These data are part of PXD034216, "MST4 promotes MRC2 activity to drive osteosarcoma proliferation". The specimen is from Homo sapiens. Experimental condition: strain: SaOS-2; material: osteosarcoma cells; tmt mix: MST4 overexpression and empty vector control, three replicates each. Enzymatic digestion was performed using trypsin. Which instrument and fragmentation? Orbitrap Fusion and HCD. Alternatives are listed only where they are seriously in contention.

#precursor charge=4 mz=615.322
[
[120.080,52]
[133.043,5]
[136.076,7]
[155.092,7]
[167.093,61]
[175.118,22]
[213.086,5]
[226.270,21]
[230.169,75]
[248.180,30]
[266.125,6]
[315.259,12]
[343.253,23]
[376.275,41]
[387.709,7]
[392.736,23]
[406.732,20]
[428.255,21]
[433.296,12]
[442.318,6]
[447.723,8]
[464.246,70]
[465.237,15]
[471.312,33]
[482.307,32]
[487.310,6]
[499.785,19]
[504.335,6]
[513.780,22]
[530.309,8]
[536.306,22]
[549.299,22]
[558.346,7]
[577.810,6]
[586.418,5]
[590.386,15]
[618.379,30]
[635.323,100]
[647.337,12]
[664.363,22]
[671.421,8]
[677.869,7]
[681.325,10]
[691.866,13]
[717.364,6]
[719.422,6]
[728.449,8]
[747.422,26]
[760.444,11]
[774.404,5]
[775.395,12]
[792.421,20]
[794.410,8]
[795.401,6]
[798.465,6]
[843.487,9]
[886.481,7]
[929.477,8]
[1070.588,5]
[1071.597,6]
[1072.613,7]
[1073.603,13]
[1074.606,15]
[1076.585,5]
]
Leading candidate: [TMT6plex]-LQFH[Carbamidomethyl]DVAGDIFHQQC[Carbamidomethyl]K[TMT6plex] (0.90)
Calculated monoisotopic mass: 2457.2629 Da | Explained intensity: 56% | Bond coverage: 15 of 15 | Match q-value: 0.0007 | Precursor neutral mass: 2457.259 Da
Interpreted peaks:
[
[120.080,52] imm. F
[133.043,5] imm. C(cam)
[136.076,7] unknown
[155.092,7] unknown
[167.093,61] unknown
[175.118,22] unknown
[213.086,5] unknown
[226.270,21] unknown
[230.169,75] intact tag
[248.180,30] unknown
[266.125,6] internal HQ
[315.259,12] a1
[343.253,23] b1
[376.275,41] y1
[387.709,7] unknown
[392.736,23] unknown
[406.732,20] b4^2
[428.255,21] unknown
[433.296,12] unknown
[442.318,6] unknown
[447.723,8] unknown
[464.246,70] b5^2
[465.237,15] unknown
[471.312,33] b2
[482.307,32] unknown
[487.310,6] unknown
[499.785,19] unknown
[504.335,6] unknown
[513.780,22] b6^2
[530.309,8] unknown
[536.306,22] y2
[549.299,22] b7^2
[558.346,7] unknown
[577.810,6] b8^2
[586.418,5] unknown
[590.386,15] a3
[618.379,30] b3
[635.323,100] b9^2
[647.337,12] y3-NH3
[664.363,22] y3
[671.421,8] unknown
[677.869,7] unknown
[681.325,10] unknown
[691.866,13] b10^2
[717.364,6] unknown
[719.422,6] unknown
[728.449,8] unknown
[747.422,26] unknown
[760.444,11] unknown
[774.404,5] unknown
[775.395,12] y4-NH3
[792.421,20] y4
[794.410,8] unknown
[795.401,6] unknown
[798.465,6] unknown
[843.487,9] unknown
[886.481,7] unknown
[929.477,8] y5
[1070.588,5] unknown
[1071.597,6] unknown
[1072.613,7] unknown
[1073.603,13] unknown
[1074.606,15] unknown
[1076.585,5] unknown
]